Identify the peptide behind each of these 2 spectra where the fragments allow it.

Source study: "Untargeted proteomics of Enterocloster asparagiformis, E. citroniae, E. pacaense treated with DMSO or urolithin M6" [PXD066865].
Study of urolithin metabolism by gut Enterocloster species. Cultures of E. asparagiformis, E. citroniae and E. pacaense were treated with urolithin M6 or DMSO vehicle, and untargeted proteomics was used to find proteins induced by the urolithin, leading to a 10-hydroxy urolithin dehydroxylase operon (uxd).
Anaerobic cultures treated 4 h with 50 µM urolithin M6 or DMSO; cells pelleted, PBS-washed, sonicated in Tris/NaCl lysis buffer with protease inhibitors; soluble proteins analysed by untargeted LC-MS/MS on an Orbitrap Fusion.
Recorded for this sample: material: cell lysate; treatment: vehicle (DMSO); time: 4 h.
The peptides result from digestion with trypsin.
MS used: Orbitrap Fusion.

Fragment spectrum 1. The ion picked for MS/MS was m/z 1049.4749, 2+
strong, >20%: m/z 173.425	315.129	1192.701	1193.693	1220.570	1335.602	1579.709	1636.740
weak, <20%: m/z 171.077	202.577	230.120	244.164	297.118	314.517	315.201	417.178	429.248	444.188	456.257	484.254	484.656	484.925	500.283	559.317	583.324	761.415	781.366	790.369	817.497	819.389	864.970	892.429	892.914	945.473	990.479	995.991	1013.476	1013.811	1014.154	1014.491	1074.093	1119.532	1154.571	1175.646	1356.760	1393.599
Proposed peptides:
1) EANFGPFDTEDDFLANAPK (confidence 99%)
Formula: C94H132N22O33 | Theoretical neutral mass: 2096.9327 Da | Precursor neutral mass: 2096.935 Da
Peak assignments:
m/z 1579.709: y14
m/z 1220.570: y11
m/z 315.129: b3
m/z 1335.602: y12
m/z 1636.740: y15
m/z 790.369: y14(2+)
m/z 1119.532: y10
m/z 297.118: b3-18
m/z 990.479: y9
m/z 244.164: y2
m/z 892.429: y16(2+)
m/z 500.283: y5
m/z 315.201: y3
m/z 429.248: y4
m/z 781.366: y14-18(2+)
m/z 444.188: b4-18
m/z 417.178: internal GPFD

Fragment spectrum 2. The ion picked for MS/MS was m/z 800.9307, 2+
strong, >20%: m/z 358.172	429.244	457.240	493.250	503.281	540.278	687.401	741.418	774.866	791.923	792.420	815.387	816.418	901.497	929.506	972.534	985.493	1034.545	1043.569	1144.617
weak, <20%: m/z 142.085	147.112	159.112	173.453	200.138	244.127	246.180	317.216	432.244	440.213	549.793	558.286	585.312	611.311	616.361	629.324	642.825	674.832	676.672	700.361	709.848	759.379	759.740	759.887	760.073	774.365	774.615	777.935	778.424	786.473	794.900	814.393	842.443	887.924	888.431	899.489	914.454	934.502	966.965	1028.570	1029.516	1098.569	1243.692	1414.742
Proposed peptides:
1) K(cm)GNVTAADVAIADAVK (confidence 75%)
2) none of these (confidence 25%)
Precursor neutral mass: 1599.847 Da
Peak assignments:
m/z 1144.617: y12
m/z 1043.569: y11
m/z 457.240: b4
m/z 429.244: a4
m/z 972.534: y10
m/z 792.420: prec-17(2+)
m/z 358.172: b3
m/z 901.497: y9
m/z 985.493: b10
m/z 791.923: prec-18(2+)
m/z 503.281: y5
m/z 540.278: b5-18
m/z 815.387: b8
m/z 493.250: b10(2+)
m/z 687.401: y7
m/z 549.793: b11(2+)
m/z 786.473: y8
m/z 629.324: b6
m/z 558.286: b5
m/z 147.112: y1
m/z 432.244: y4
m/z 1243.692: y13
m/z 317.216: y3
m/z 914.454: b9
m/z 1414.742: y15
m/z 611.311: b6-18
m/z 616.361: y6
m/z 1098.569: b11
m/z 700.361: b7
m/z 585.312: b12(2+)
m/z 159.112: a1
m/z 642.825: b13(2+)
m/z 244.127: b2
m/z 440.213: b4-17
m/z 246.180: y2